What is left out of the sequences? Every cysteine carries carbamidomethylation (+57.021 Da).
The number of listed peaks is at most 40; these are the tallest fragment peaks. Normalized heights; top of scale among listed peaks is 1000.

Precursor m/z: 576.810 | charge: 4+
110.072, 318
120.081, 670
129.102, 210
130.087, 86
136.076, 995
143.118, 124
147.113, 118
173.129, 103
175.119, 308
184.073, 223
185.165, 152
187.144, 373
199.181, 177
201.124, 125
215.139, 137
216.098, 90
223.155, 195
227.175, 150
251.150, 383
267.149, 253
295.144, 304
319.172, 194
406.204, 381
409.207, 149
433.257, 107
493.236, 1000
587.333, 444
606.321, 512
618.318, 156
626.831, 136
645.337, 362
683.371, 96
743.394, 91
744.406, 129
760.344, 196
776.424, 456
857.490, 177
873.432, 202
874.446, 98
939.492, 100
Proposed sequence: HLTSEKDLLTNLYGLLSSGSR
Certainty: fairly high
Not ruled out: none
Formula: C100H166N28O34
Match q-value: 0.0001
Protein match: E3 ubiquitin-protein ligase listerin (rkr-1, Q7S834)
Protein's organism: Neurospora crassa
Neutral mass: 2303.211 Da
Order not fixed by the main ion series: H1-L2, T3-N11, G14-L15, G19-S20
Fragment ions: y1 +R 175.119, y3 +GS 319.172, y4 +S 406.204, y5 +S 493.236, y6 +L 606.321, y8 +GL 776.424, y9 +Y 939.492, b2 +HL 251.150, b11++ 626.831, b12++ +L 683.371, b11-NH3++ 618.318, a2 223.155, int(LS-CO) 173.129, int(LT-CO) 187.144, int(LL-CO) 199.181, int(LS) 201.124, int(LT) 215.139, int(TN) 216.098, int(LL) 227.175, imm. H 110.072, imm. Y 136.076

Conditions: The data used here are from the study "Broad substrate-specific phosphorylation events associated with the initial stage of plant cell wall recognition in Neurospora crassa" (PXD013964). The sample was taken from Neurospora crassa. The peptides come from proteins digested with trypsin. Data were collected on Q Exactive.